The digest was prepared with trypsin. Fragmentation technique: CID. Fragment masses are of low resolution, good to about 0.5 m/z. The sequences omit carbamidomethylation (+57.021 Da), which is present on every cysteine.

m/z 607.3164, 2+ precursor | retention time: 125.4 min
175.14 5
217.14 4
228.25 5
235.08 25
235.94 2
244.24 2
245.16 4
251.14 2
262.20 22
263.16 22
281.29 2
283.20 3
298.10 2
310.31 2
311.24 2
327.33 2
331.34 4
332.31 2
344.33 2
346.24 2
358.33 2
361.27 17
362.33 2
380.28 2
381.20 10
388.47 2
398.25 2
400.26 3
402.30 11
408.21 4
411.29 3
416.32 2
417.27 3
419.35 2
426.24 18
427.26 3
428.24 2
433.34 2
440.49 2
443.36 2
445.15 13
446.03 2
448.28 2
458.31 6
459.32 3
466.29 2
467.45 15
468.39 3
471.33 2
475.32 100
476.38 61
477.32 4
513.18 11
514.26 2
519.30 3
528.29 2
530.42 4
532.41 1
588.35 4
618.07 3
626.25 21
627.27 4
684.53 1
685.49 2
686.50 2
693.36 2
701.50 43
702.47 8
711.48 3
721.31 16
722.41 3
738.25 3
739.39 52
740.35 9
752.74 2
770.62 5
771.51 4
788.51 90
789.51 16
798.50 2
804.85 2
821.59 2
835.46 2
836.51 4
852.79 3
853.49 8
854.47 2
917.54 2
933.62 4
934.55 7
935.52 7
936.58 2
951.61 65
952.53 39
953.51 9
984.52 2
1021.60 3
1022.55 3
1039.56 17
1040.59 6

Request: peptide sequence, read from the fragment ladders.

Neutral precursor mass: 1212.618 Da, from m/z 607.3164 at charge 2+.

y series, reading in from the C-terminus, initial value water plus a proton (19.018):
y1 175.14: +156.12 = R
y2 262.20: +87.06 = S
y3 361.27: +99.07 = V
y4 475.32: +114.05 = N
y5 588.35: +113.03 = L/I
y6 701.50: +113.15 = L/I
y7 788.51: +87.01 = S
y8 951.61: +163.10 = Y
Last y ion to MH+: 262.02 = a gap that may be D + F, or D + M(+15.99), or M + M, or V + Y (this step gives no order)

Here is the b series, read from the N-terminus and starting from a proton (1.007):
b2 263.16: +262.15 = a gap that may be D + F, or D + M(+15.99), or M + M, or V + Y (this step gives no order)
b3 426.24: +163.08 = Y
b4 513.18: +86.94 = S
b5 626.25: +113.07 = L/I
b6 739.39: +113.14 = L/I
b7 853.49: +114.10 = N
b ion 1039.56: +186.07 = a gap that may be W, or A + D, or E + G, or S + V (this step gives no order)
Difference between MH+ less water and the last b ion: 156.05 = R

The steps fix [262.15 Da]YSLLNVSR, where a mass stands for residues that they leave open. L = Leu or Ile.

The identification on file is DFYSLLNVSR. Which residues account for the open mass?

DF weighs 262.095, for the gap of 262.15.
Whole peptide: calculated 1212.614 Da, measured 1212.618.

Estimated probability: 0.99
Peak assignments: {"y1": 175.14, "a2": 235.08, "y2-H2O": 244.24, "y2": 262.20, "b2": 263.16, "y3-NH3": 344.33, "y3": 361.27, "y3 iso1": 362.33, "b3-H2O": 408.21, "b3": 426.24, "b3 iso1": 427.26, "y4-NH3": 458.31, "y8-H2O++": 467.45, "y4": 475.32, "b4": 513.18, "b4 iso1": 514.26, "y5": 588.35, "b5": 626.25, "b5 iso1": 627.27, "y6": 701.50, "y6 iso1": 702.47, "b6": 739.39, "b6 iso1": 740.35, "y7": 788.51, "y7 iso1": 789.51, "b7-NH3": 836.51, "b7": 853.49, "b7 iso1": 854.47, "y8-H2O": 933.62, "y8": 951.61, "b9-H2O": 1021.60, "b9-NH3": 1022.55, "b9": 1039.56, "b9 iso1": 1040.59}